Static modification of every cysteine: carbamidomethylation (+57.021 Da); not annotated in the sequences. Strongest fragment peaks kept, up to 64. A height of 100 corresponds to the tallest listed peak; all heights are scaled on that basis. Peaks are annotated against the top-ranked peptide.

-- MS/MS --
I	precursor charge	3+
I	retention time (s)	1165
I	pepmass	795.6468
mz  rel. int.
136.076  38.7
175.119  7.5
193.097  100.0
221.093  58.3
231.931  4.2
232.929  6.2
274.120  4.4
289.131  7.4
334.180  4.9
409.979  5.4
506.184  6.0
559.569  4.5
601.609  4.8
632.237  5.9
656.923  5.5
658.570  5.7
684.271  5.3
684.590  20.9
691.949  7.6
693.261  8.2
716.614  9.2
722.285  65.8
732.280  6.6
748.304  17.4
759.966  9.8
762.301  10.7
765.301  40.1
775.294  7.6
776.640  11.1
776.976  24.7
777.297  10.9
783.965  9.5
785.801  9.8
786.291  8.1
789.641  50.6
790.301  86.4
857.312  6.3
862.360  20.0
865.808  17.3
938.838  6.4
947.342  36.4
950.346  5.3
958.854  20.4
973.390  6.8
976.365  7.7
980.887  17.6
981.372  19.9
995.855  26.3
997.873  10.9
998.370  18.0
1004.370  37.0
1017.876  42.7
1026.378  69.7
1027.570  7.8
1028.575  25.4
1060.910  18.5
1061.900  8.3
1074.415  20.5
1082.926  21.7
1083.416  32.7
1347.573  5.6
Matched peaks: y1 at 175.119 | y8 at 862.360 | y12++ at 693.261 | y14++ at 785.801 | y15++ at 865.808 | y16++ at 947.342 | y17++ at 997.873 | y18++ at 1026.378 | y18+++ at 684.590 | y19++ at 1082.926 | y19+++ at 722.285 | y20+++ at 776.640 | b2 at 221.093 | b3 at 334.180 | y9-H2O++ at 506.184 | y14-NH3++ at 777.297 | y15-NH3++ at 857.312 | y16-NH3++ at 938.838 | y18-NH3++ at 1017.876 | y19-NH3++ at 1074.415 | a2 at 193.097 | precursor-H2O+++ at 789.641 | Y immonium at 136.076 | y20+++ isotope at 776.976 | y17++ isotope at 998.370
Suggested sequence: GYIGTYCGQPVCENGCQNGGR plus a potassium ion in place of a proton (+37.956 Da), site not determined
Estimated confidence: 90%
Protein: Fibrillin-2 (FBN2, P35556)
Organism: Homo sapiens
Precursor neutral mass: 2383.919 Da

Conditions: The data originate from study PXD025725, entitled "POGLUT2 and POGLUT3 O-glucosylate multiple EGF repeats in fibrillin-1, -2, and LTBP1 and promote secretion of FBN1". Species of origin: Homo sapiens. Protein digestion was performed with trypsin. Recorded with HCD fragmentation (instrument: Q Exactive).